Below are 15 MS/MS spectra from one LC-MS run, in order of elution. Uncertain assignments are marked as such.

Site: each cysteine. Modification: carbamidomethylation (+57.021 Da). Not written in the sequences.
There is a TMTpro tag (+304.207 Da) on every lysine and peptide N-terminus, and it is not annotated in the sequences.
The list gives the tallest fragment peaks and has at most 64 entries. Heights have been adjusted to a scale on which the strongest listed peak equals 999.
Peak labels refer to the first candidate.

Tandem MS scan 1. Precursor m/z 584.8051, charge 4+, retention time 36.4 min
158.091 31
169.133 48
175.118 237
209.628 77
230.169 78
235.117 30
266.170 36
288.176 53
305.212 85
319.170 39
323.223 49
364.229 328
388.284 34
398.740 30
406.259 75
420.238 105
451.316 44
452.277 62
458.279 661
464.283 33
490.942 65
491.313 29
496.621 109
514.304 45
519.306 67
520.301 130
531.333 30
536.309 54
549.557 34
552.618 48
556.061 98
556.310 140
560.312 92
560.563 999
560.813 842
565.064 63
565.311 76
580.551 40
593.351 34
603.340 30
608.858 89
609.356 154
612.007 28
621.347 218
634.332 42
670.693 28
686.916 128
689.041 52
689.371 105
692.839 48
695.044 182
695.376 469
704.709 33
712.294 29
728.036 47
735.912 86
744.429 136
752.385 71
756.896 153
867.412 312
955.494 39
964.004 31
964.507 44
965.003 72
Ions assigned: y1 (175.12) | y3(2+) (209.63) | y4 (531.33) | y4(2+) (266.17) | y6(2+) (364.23) | y10(3+) (490.94) | b1 (406.26) | b2 (520.30) | b3 (621.35) | b4 (752.39) | y1-NH3 (158.09) | y4-NH3 (514.30) | y7-H3PO4(2+) (398.74) | y10-H3PO4(2+) (686.92) | b3-H2O (603.34) | a3 (593.35) | precursor-H3PO4(4+) (560.31) | precursor-NH3(4+) (580.55) | intact tag (305.21)
Best hit: TNTMNGSKS(ph)PVISRR, probability 0.85
Mass error: -17.8 ppm; Bond coverage: 9 of 14

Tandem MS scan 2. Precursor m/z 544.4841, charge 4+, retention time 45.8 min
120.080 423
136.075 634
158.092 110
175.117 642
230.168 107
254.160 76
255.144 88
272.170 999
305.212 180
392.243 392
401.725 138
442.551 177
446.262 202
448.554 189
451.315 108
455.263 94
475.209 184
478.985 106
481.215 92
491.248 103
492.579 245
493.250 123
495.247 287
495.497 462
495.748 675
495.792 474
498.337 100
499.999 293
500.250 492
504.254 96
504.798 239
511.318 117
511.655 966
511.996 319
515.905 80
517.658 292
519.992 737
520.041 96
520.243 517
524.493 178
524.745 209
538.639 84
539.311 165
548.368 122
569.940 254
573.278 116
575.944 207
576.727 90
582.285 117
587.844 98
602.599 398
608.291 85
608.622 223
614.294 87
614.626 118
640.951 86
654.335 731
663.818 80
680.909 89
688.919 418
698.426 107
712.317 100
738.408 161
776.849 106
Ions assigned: y1 (175.12) | y2 (272.17) | b1 (392.24) | b2 (539.31) | b3 (654.34) | y1-NH3 (158.09) | y2-H2O (254.16) | y2-NH3 (255.14) | y4-H3PO4 (504.25) | y10-H3PO4(2+) (712.32) | a2 (511.32) | precursor-H3PO4(4+) (519.99) | imm F (120.08) | imm Y (136.08) | intact tag (305.21) | precursor-H3PO4(4+) iso1 (520.24)
Best hit: SFDYNYRRS(ph)YS(ph)PR, probability 0.45; else SFDY(ph)NYRRSYS(ph)PR, probability 0.25; else SFDYNY(ph)RRSYS(ph)PR, probability 0.15; else SFDYNYRRSY(ph)S(ph)PR, probability 0.05
Same sequence; the site is what is uncertain.

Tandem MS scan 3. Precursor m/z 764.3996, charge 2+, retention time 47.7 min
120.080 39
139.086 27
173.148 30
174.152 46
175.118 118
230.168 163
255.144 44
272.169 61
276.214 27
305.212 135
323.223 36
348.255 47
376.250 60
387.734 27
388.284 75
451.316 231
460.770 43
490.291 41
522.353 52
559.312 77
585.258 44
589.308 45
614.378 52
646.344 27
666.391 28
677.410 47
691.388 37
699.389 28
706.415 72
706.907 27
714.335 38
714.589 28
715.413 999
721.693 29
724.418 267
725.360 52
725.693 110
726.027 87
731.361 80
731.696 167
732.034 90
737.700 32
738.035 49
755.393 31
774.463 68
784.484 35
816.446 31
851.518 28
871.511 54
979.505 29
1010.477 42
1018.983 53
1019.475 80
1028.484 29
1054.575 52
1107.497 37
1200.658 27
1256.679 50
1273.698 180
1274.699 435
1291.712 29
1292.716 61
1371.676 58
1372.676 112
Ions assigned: y1 (451.32) | y2 (614.38) | y4 (784.48) | y5 (871.51) | b1 (376.25) | b2 (490.29) | y7-H3PO4 (1054.58) | b3-H3PO4 (559.31) | b4-H3PO4 (646.34) | b6-H3PO4 (816.45) | b7-H3PO4 (979.51) | a1 (348.26) | precursor-H3PO4(2+) (715.41) | precursor-H2O(2+) (755.39) | intact tag (305.21)
Best hit: ANS(ph)SGLYK, probability 0.98
Mass error: -9.5 ppm; Bond coverage: 6 of 7

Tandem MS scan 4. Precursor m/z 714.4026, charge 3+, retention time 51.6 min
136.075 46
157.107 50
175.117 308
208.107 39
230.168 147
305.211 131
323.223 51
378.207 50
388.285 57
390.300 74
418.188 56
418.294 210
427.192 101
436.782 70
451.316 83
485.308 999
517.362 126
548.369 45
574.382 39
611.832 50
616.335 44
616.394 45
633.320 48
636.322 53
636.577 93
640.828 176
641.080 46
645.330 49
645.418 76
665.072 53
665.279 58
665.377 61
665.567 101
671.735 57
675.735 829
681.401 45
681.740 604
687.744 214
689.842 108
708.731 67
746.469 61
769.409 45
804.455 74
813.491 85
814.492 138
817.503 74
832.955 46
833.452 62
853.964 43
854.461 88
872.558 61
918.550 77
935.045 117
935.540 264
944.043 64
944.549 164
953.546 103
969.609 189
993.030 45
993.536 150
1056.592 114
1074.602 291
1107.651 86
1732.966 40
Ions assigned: y1 (175.12) | y5 (872.56) | y5(2+) (436.78) | y6 (969.61) | y6(2+) (485.31) | b1 (418.29) | b2 (517.36) | b3 (574.38) | b4 (645.42) | b5 (746.47) | b6 (817.50) | b7 (918.55) | y1-H2O (157.11) | b9-H3PO4 (1074.60) | b14-H3PO4(2+) (935.05) | a1 (390.30) | precursor-H3PO4(3+) (681.74) | intact tag (305.21)
Best hit: LVGATATSS(ph)PPPKAR, probability 0.90; else LVGATATS(ph)SPPPKAR, probability 0.10
Same sequence; the site is what is uncertain.
Mass error: -2.0 ppm; Bond coverage: 10 of 14

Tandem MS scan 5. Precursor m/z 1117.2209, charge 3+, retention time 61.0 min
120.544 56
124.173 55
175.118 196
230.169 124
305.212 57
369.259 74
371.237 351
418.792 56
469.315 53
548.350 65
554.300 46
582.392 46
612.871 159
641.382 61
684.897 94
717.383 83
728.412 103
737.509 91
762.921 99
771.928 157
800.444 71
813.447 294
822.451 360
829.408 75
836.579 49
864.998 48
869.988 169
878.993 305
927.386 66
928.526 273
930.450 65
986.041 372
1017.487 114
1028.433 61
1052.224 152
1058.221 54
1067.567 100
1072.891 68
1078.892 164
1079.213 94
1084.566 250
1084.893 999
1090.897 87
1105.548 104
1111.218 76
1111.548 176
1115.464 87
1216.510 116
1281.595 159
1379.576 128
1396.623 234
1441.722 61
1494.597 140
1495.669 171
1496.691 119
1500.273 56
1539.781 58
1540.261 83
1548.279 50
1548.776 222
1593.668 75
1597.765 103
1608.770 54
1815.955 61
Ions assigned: y1 (175.12) | y3 (371.24) | y9 (927.39) | y10 (1028.43) | y11 (1115.46) | y12 (1216.51) | y13 (1379.58) | y14 (1494.60) | y15 (1593.67) | b1 (737.51) | b1(2+) (369.26) | b2 (836.58) | b2(2+) (418.79) | b3(2+) (469.32) | b5(2+) (548.35) | b6(2+) (612.87) | b7(2+) (641.38) | b8(2+) (684.90) | b9(2+) (728.41) | b10(2+) (771.93) | b11(2+) (822.45) | b12(2+) (878.99) | b13(2+) (928.53) | b14(2+) (986.04) | b15(2+) (1067.57) | y6-H3PO4 (554.30) | y9-H3PO4 (829.41) | y10-H3PO4 (930.45) | y11-H3PO4 (1017.49) | y13-H3PO4 (1281.60) | y14-H3PO4 (1396.62) | y16-H3PO4 (1608.77) | b10-H2O(2+) (762.92) | b11-H2O(2+) (813.45) | b12-H2O(2+) (869.99) | precursor-H3PO4(3+) (1084.57) | precursor-H2O(3+) (1111.22) | precursor-NH3(3+) (1111.55) | intact tag (305.21)
Best hit: KVTGTEGSSSTLVDYTSTSSTGGS(ph)PVR, probability 0.95
Mass error: -5.2 ppm; Bond coverage: 19 of 26

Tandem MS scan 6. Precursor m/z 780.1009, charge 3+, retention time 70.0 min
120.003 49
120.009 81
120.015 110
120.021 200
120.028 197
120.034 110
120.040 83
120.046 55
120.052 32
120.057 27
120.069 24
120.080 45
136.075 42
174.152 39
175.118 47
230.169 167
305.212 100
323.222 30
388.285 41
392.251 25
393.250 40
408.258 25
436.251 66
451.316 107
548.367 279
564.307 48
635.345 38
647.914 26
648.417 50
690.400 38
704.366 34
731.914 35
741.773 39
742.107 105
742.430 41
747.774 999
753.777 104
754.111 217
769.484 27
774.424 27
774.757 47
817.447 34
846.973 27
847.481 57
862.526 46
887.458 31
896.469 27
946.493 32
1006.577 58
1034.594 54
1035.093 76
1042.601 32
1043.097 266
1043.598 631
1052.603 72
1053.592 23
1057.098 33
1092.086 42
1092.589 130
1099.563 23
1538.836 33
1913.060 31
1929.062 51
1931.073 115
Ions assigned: y1 (451.32) | y2 (548.37) | y6 (862.53) | y7(2+) (647.91) | b1 (436.25) | b2 (564.31) | b3 (635.35) | b4-H3PO4 (704.37) | b5-H3PO4 (817.45) | b6-H3PO4 (946.49) | b11-H3PO4(2+) (846.97) | b11-NH3(2+) (887.46) | a1 (408.26) | precursor-NH3(3+) (774.42) | intact tag (305.21) | precursor-NH3(3+) iso1 (774.76)
Best hit: MQAS(ph)IEKGGSLPK, probability 0.90
Mass error: -6.0 ppm; Bond coverage: 7 of 12

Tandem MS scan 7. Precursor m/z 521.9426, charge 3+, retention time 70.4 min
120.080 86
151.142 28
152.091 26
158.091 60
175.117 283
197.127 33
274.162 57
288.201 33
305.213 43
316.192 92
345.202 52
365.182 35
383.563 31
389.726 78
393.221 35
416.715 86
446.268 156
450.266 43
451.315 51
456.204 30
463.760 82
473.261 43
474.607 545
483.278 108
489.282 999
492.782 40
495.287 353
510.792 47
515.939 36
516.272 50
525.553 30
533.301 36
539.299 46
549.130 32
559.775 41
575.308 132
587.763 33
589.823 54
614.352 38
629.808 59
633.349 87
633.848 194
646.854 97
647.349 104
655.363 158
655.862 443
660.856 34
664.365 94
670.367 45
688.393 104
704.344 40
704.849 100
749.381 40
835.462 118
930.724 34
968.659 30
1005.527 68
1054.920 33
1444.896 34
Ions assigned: y1 (175.12) | y2 (288.20) | y4 (446.27) | y5 (575.31) | y6 (688.39) | y7 (835.46) | b3(2+) (365.18) | b6(2+) (559.78) | y1-NH3 (158.09) | y9-H3PO4 (1005.53) | b3-H3PO4(2+) (316.19) | b4-H3PO4(2+) (389.73) | b6-H3PO4(2+) (510.79) | b7-H3PO4(2+) (539.30) | b8-H3PO4(2+) (589.82) | b8-H2O(2+) (629.81) | precursor-H3PO4(3+) (489.28) | precursor-H2O(3+) (515.94) | precursor-NH3(3+) (516.27) | imm F (120.08) | intact tag (305.21)
Best hit: RTS(ph)FLEGTLR, probability 0.80; else RT(ph)SFLEGTLR, probability 0.20
Same sequence; the site is what is uncertain.

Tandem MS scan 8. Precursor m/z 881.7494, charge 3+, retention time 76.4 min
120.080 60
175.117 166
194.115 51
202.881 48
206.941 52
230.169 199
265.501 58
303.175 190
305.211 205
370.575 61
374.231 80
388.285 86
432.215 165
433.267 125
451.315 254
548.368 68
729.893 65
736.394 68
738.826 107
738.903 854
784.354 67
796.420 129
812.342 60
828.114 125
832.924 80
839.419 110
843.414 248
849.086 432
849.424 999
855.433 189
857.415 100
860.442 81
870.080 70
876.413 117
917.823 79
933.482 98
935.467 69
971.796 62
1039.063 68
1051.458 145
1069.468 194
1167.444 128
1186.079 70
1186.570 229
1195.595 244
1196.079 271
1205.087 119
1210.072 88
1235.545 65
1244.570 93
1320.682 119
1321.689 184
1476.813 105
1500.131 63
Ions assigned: y1 (175.12) | y2 (303.18) | y3 (432.22) | y9 (1476.81) | y9(2+) (738.90) | y10(2+) (796.42) | y12(2+) (935.47) | b1 (433.27) | b7 (1167.44) | y9-H2O(2+) (729.89) | b5-H3PO4 (839.42) | b7-H3PO4 (1069.47) | b15-H3PO4(2+) (1186.08) | precursor-H3PO4(3+) (849.09) | intact tag (305.21) | precursor-H3PO4(3+) iso1 (849.42)
Best hit: QS(ph)SSYDDPWKITDEQR, probability 0.40; else QSSS(ph)YDDPWKITDEQR, probability 0.30; else QSS(ph)SYDDPWKITDEQR, probability 0.25
Same sequence; the site is what is uncertain.

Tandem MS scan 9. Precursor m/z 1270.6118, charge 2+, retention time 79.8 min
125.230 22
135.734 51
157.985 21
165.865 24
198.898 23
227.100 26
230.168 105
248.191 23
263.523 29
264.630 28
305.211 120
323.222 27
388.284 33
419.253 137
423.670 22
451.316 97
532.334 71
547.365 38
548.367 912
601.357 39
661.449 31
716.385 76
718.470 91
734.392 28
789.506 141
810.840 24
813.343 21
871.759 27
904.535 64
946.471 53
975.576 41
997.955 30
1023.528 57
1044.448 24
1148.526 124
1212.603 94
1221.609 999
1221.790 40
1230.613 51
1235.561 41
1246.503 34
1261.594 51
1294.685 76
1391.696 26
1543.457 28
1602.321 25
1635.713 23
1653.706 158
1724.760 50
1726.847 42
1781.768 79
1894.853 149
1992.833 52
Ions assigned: y1 (451.32) | y2 (548.37) | y3 (661.45) | y4 (718.47) | y5 (789.51) | y6 (904.54) | y7 (975.58) | y10 (1294.69) | y14 (1726.85) | b1 (419.25) | b2 (532.33) | b6 (1044.45) | b8 (1246.50) | b16 (1992.83) | y11-H2O (1391.70) | b3-H3PO4 (601.36) | b4-H3PO4 (716.39) | b6-H3PO4 (946.47) | b8-H3PO4 (1148.53) | b9-H3PO4 (1235.56) | b13-H3PO4 (1653.71) | b15-H3PO4 (1781.77) | b16-H3PO4 (1894.85) | precursor-H3PO4(2+) (1221.61) | precursor-H2O(2+) (1261.59) | intact tag (305.21)
Best hit: NLS(ph)DTESDSMTADAGLPK, probability 0.45; else NLSDT(ph)ESDSMTADAGLPK, probability 0.40
Same sequence; the site is what is uncertain.

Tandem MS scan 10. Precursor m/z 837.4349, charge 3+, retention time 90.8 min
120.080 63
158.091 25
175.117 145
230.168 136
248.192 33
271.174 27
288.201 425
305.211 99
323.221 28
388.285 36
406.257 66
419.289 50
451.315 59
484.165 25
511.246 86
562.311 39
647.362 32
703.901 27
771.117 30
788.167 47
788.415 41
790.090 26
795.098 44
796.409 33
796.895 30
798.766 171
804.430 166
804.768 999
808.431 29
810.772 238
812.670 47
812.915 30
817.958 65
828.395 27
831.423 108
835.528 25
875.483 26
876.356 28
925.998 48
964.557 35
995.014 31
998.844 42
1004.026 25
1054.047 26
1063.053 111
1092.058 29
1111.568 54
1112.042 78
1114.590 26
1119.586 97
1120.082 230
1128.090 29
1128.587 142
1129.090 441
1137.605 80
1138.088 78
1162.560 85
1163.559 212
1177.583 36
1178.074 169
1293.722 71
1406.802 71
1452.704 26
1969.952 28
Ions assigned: y1 (175.12) | y2 (288.20) | y4 (835.53) | y5 (964.56) | y8 (1293.72) | y8(2+) (647.36) | y9 (1406.80) | y9(2+) (703.90) | y11(2+) (817.96) | y12(2+) (875.48) | y13(2+) (926.00) | b1 (406.26) | b5 (876.36) | b14(2+) (1112.04) | y1-NH3 (158.09) | y2-NH3 (271.17) | y15-H3PO4(2+) (1004.03) | b3-H3PO4 (562.31) | b8-H3PO4 (1119.59) | b14-H3PO4(2+) (1063.05) | precursor-H3PO4(3+) (804.77) | precursor-H2O(3+) (831.42) | intact tag (305.21)
Best hit: TSS(ph)TDEVLSLEEKDLR, probability 0.55; else TS(ph)STDEVLSLEEKDLR, probability 0.40
Same sequence; the site is what is uncertain.

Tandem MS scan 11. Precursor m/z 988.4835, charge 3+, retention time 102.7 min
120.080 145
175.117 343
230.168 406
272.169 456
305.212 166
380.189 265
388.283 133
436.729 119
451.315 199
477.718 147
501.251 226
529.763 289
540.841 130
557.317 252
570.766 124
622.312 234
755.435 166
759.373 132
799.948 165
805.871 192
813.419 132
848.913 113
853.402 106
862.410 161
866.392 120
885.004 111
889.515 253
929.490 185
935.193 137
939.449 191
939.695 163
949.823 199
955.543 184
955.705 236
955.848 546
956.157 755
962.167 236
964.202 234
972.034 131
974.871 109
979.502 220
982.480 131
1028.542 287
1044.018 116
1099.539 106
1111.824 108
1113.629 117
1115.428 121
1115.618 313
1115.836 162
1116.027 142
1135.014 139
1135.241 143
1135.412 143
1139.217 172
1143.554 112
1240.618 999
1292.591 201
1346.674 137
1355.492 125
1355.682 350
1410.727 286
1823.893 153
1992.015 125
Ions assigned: y1 (175.12) | y2 (272.17) | y7 (755.44) | y9 (1028.54) | y11 (1240.62) | y13 (1410.73) | y17 (1823.89) | y19 (1992.02) | b7(2+) (570.77) | b12(2+) (805.87) | b13(2+) (862.41) | y21-H2O(2+) (1135.01) | b5-H2O(2+) (477.72) | b13-H3PO4(2+) (813.42) | b13-H2O(2+) (853.40) | precursor-H2O(3+) (982.48) | intact tag (305.21)
Best hit: RESNT(ph)PAPSTQGLPDSWGIIAEPR, probability 0.80; else RES(ph)NTPAPSTQGLPDSWGIIAEPR, probability 0.05
Same sequence; the site is what is uncertain.

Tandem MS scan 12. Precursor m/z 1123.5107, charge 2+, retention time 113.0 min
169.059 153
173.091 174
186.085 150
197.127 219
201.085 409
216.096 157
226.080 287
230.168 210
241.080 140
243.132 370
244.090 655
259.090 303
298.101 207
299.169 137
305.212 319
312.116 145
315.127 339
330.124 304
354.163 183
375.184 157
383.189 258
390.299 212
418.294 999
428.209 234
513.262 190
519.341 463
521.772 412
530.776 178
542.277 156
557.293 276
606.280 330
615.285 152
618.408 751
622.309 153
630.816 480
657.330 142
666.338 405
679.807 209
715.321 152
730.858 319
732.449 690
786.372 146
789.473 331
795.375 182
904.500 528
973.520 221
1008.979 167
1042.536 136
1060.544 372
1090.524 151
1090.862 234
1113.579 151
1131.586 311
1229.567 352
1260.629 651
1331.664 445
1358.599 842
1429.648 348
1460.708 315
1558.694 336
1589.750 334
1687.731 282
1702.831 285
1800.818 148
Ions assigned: y3 (375.18) | b1 (418.29) | b2 (519.34) | b3 (618.41) | b4 (732.45) | b5 (789.47) | b6 (904.50) | b9 (1229.57) | b10 (1358.60) | b11 (1429.65) | b12 (1558.69) | b13 (1687.73) | b14 (1800.82) | y2-H2O (243.13) | y4-H2O (428.21) | y5-NH3 (542.28) | b7-H3PO4 (973.52) | b8-H3PO4 (1060.54) | b9-H3PO4 (1131.59) | b10-H3PO4 (1260.63) | b11-H3PO4 (1331.66) | b12-H3PO4 (1460.71) | b13-H3PO4 (1589.75) | b14-H3PO4 (1702.83) | a1 (390.30) | internal AE-CO (173.09) | internal AN (186.09) | internal AE (201.09) | internal NE-CO (216.10) | internal NE-H2O (226.08) | internal EE-H2O (241.08) | internal NE (244.09) | internal EE (259.09) | internal LAN (299.17) | internal EAE-H2O (312.12) | internal ANE (315.13) | internal EAE (330.12) | intact tag (305.21)
Best hit: ITVNGDS(ph)SAEAEELANEI, probability 0.85; else ITVNGDSS(ph)AEAEELANEI, probability 0.15
Same sequence; the site is what is uncertain.
Mass error: -11.4 ppm; Bond coverage: 13 of 17

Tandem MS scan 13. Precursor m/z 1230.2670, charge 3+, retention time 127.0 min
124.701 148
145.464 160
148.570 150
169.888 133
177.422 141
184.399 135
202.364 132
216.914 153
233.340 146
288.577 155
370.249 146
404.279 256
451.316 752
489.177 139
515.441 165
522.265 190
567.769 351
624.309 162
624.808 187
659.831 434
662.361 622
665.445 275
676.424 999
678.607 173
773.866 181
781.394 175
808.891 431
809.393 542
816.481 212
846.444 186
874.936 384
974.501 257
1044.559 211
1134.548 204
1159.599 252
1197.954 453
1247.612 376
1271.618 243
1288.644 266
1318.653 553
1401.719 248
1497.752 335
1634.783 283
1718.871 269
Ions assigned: y1 (451.32) | y3 (676.42) | b1 (404.28) | b3 (662.36) | b5 (846.44) | b6 (974.50) | b8 (1247.61) | b9 (1318.65) | b13 (1634.78) | y5-H3PO4 (816.48) | y7-H3PO4 (1044.56) | y8-H3PO4 (1159.60) | y10-H3PO4 (1401.72)
Best hit: VEEPSQCLASGTAISELIIEDNNAS(ph)PQK, probability 0.99
Mass error: -11.1 ppm; Bond coverage: 9 of 27

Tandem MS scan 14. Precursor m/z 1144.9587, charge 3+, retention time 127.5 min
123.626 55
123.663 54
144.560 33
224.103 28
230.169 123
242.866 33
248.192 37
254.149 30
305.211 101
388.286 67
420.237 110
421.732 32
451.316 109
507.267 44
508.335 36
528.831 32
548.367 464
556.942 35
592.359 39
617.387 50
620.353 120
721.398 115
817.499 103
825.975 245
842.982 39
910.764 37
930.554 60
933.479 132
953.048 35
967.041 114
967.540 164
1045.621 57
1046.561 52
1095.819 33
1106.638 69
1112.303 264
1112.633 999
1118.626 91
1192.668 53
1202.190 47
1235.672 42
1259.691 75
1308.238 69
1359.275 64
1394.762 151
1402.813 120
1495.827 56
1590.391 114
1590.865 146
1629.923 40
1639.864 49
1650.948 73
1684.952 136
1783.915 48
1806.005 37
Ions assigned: y1 (451.32) | y2 (548.37) | b1 (420.24) | b2 (507.27) | b3 (620.35) | b4 (721.40) | b6 (933.48) | b7 (1046.56) | b10 (1650.95) | b10(2+) (825.98) | b13(2+) (967.04) | b17(2+) (1202.19) | b18(2+) (1259.69) | y3-H3PO4 (617.39) | y5-H3PO4 (817.50) | y7-H3PO4 (1045.62) | y8-H3PO4 (1192.67) | y10-H3PO4 (1402.81) | y13-H3PO4 (1684.95) | y13-H3PO4(2+) (842.98) | a3 (592.36) | precursor-H3PO4(3+) (1112.30) | internal PDIATK (930.55) | intact tag (305.21) | b13(2+) iso1 (967.54) | precursor-H3PO4(3+) iso1 (1112.63)
Best hit: DSITPDIATKPGQPLFLDSIS(ph)PK, probability 0.95
Mass error: -6.8 ppm; Bond coverage: 12 of 22

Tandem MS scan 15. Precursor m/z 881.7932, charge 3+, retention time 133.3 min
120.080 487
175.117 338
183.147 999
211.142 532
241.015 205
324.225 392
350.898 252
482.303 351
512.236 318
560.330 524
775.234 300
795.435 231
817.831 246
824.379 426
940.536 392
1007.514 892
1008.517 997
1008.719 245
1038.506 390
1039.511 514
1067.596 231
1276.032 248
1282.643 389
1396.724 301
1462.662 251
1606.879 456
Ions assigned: y1 (175.12) | y4 (482.30) | y7 (795.44) | y9 (1007.51) | y11 (1282.64) | b7 (1038.51) | b3-H3PO4 (560.33) | b5-H2O (824.38) | b7-H3PO4 (940.54) | internal PL-CO (183.15) | internal PL (211.14) | internal PLL (324.23) | imm F (120.08) | y9 iso1 (1008.52)
Best hit: SVS(ph)PSPVPLLFQPDQNAPPIR, probability 0.85
Mass error: -8.2 ppm; Bond coverage: 6 of 20

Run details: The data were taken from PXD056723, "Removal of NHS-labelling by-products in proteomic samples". Species listed for the study: Homo sapiens and Bos taurus. Recorded for this sample: strain: Expi293; material: cell line tryptic peptides; treatment: pooled quench conditions; extract: phosphopeptide enriched (Zr IMAC); pooled channels: Tris, hydroxylamine, methylamine quench. Digestion protease: trypsin. Acquisition: HCD on Orbitrap Ascend.